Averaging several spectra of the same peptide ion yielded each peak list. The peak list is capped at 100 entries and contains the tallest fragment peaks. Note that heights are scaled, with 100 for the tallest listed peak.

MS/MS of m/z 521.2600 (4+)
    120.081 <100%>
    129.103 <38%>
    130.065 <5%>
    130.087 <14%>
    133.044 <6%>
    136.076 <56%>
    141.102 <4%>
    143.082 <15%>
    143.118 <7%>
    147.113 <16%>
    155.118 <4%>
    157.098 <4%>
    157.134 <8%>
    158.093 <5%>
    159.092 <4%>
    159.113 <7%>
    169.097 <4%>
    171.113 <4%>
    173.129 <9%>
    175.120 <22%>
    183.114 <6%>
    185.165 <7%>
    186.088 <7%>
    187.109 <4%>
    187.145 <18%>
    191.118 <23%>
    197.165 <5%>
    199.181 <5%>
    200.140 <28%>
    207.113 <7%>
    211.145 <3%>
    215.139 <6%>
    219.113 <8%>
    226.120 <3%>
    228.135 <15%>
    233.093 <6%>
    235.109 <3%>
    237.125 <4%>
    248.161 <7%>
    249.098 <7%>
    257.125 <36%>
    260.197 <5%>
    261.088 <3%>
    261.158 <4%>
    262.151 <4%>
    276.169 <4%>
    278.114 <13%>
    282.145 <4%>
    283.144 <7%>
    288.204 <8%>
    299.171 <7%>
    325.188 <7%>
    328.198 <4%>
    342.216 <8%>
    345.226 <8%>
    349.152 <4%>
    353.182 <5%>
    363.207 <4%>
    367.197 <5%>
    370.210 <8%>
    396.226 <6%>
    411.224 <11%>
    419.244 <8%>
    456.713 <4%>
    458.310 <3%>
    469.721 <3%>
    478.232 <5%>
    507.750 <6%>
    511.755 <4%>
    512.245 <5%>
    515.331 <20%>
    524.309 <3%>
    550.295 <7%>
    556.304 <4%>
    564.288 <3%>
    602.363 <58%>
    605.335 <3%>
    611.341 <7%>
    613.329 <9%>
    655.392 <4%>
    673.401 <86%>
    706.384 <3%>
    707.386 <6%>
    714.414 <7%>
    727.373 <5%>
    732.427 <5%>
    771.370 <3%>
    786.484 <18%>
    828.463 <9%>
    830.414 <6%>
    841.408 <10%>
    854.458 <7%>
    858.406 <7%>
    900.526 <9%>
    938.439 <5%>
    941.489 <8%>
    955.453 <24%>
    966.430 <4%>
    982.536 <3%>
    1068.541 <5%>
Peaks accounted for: y1-H2O = 129.10 | y1-NH3 = 130.09 | imm. C(cam) = 133.04 | imm. Y = 136.08 | y1 = 147.11 | y2 = 248.16 | y3 = 411.22 | y8-NH3^2 = 469.72 | y8^2 = 478.23 | b10^2 = 507.75 | y4 = 524.31 | b11^2 = 564.29 | y5 = 611.34 | y6 = 771.37 | y7 = 858.41 | y8-NH3 = 938.44 | y8 = 955.45 | y9 = 1068.54
Peptide matches:
1. KISVMGHGM[+15.9949]GIPSC[+57.0215]SIYTK | 50%
2. KISVM[+15.9949]GHGMGIPSC[+57.0215]SIYTK | 50%
Organism: Escherichia coli

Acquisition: The sample originates from Escherichia coli. Fragmentation used: HCD.